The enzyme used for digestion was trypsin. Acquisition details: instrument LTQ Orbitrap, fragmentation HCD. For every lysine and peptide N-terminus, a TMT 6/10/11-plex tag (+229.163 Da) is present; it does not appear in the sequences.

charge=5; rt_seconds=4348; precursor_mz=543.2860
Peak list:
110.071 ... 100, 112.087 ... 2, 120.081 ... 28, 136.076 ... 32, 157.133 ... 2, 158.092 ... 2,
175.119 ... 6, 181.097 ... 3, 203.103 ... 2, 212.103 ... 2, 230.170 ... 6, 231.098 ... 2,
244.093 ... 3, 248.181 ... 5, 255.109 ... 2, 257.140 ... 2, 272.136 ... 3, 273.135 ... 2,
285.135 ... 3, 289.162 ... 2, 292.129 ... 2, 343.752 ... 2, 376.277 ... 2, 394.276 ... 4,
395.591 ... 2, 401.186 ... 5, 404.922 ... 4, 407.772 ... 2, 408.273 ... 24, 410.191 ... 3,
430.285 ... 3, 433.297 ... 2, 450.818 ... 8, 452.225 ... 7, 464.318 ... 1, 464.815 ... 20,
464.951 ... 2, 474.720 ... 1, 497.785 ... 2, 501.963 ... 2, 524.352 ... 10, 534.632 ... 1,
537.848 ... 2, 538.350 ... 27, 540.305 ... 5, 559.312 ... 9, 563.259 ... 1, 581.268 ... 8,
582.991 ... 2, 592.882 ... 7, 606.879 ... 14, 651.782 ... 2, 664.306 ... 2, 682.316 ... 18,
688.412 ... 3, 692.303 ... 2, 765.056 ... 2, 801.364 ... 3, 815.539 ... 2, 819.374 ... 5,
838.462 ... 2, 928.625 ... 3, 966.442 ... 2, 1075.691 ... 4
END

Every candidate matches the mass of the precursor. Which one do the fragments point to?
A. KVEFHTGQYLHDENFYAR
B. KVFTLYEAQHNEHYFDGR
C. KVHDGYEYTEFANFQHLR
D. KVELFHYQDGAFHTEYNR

KVELFHYQDGAFHTEYNR, listed as D. Matches (b and y ions) = 5 for A, 4 for B, 2 for C and 23 for D.

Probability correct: 99%
Identified fragments: immonium H (110.071) | immonium R-17 (112.087) | immonium F (120.081) | immonium Y (136.076) | y1-17 (158.092) | y1 (175.119) | TE-28 internal (203.103) | intact tag (230.170) | TE internal (231.098) | QD internal (244.093) | FH-28 internal (257.140) | y2-17 (272.136) | FH internal (285.135) | y2 (289.162) | YQ internal (292.129) | b2^2 (343.752) | y6-18^2 (401.186) | b6^3 (404.922) | b3^2 (408.273) | y6^2 (410.191) | y3 (452.225) | b4^2 (464.815) | y7-18^2 (474.720) | b8^3 (501.963) | b5^2 (538.350) | b9^3 (540.305) | b10^3 (559.312) | y4-18 (563.259) | y4 (581.268) | b11^3 (582.991) | b6^2 (606.879) | y5-18 (664.306) | y5 (682.316) | b7^2 (688.412) | y6-18 (801.364) | b3 (815.539) | y6 (819.374) | b10^2 (838.462) | b4 (928.625) | y7 (966.442) | b5 (1075.691)